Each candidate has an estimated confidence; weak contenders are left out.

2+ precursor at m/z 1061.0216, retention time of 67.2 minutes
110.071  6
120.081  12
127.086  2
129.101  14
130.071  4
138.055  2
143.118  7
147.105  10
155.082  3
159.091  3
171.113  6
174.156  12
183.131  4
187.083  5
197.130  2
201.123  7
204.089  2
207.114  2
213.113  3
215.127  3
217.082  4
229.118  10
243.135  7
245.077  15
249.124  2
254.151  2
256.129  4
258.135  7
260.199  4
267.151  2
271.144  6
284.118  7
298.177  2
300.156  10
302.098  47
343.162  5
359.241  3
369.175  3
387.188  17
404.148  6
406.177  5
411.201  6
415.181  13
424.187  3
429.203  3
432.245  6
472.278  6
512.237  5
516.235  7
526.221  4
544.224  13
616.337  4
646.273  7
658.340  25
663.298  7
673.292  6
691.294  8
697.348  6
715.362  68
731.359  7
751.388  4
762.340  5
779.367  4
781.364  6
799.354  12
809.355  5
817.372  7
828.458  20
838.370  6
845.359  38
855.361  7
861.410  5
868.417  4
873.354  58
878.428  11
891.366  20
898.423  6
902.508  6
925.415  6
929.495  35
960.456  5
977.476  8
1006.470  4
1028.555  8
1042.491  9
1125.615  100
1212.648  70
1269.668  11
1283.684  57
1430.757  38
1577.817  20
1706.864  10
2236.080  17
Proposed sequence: DEGIEFFASPVTLGPEGVEK [99%]
Chemical formula: C96H145N21O33
Calculated monoisotopic mass: 2120.0314 Da
Error: -1.3 ppm
Intensity explained: 61%
Cleavages seen: 13 of 19
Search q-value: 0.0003
Observed mass: 2120.029 Da
Order taken from the database: D1-E2, T12-L13, P15-E16, G17-K20
Fragment matches: 1125.62 y11; 1212.65 y12; 715.36 y7; 1283.68 y13; 302.10 b3; 1430.76 y14; 929.50 y9; 658.34 y6; 1577.82 y15; 387.19 a4; 245.08 b2; 129.10 y1-H2O; 415.18 b4; 544.22 b5; 120.08 Imm-F; 300.16 internal EGI; 229.12 internal VE; 1706.86 y16; 1028.56 y10; 691.29 b6; 663.30 a6; 143.12 internal GI-CO; 201.12 internal VT; 243.14 internal IE; 838.37 b7; 171.11 internal GI; 432.25 y4; 697.35 y7-H2O; 406.18 internal EFF-H2O; 512.24 internal PEGVE; 256.13 internal ASP; 217.08 a2; 424.19 internal EFF; 155.08 internal GP; 127.09 internal GP-CO; 298.18 internal PVT; 197.13 internal PV

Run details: Protease for the digest: trypsin.